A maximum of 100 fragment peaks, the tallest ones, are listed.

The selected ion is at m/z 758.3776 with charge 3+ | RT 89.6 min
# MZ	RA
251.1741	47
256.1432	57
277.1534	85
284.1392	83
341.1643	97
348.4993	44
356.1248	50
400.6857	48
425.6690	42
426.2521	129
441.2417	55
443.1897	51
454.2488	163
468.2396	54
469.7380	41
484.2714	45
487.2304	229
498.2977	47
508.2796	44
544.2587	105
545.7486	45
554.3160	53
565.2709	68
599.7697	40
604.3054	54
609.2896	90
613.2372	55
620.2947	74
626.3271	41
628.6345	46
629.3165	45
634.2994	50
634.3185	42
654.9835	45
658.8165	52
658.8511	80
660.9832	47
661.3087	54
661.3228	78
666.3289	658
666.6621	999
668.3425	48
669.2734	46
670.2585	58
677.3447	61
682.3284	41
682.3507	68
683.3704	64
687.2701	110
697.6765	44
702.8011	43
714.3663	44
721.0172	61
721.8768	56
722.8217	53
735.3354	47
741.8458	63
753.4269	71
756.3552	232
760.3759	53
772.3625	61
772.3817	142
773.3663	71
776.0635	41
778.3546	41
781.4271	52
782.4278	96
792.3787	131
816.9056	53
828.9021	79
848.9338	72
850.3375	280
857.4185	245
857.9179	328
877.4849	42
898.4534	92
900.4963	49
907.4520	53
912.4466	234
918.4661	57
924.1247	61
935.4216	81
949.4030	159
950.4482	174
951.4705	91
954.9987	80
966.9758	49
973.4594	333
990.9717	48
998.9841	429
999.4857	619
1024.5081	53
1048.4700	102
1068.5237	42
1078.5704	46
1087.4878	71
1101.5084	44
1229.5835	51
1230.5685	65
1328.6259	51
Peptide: LYPWGIVEVENPGHC(+71.04)DFVK
Match confidence: firm
Modified residues: propionamide on C15
Molecular formula: C106H153N25O29S
Calculated mass: 2272.0987 Da
Mass error: +5.4 ppm
Explained intensity: 28%
Bonds covered: 10 of 18
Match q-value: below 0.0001
Protein match: Septin-4 (SEPTIN4, O43236)
Protein positions: 364-382
Protein's organism: Homo sapiens
Measured neutral mass: 2272.111 Da
Assigned peaks: 277.1534 (b2), 487.2304 (y8^2), 508.2796 (y4), 544.2587 (y9^2), 599.7697 (y10-H2O^2), 682.3284 (y5), 722.8217 (y12^2), 772.3625 (y13^2), 828.9021 (y14^2), 857.4185 (y15^2), 857.9179 (y15^2+i), 950.4482 (y16^2), 973.4594 (y8), 998.9841 (y17^2), 999.4857 (y17^2+i), 1087.4878 (y9)

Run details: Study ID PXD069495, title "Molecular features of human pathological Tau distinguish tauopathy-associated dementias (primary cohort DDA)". The sample was sourced from Homo sapiens. The digesting enzyme was trypsin. Instrument | timsTOF Pro.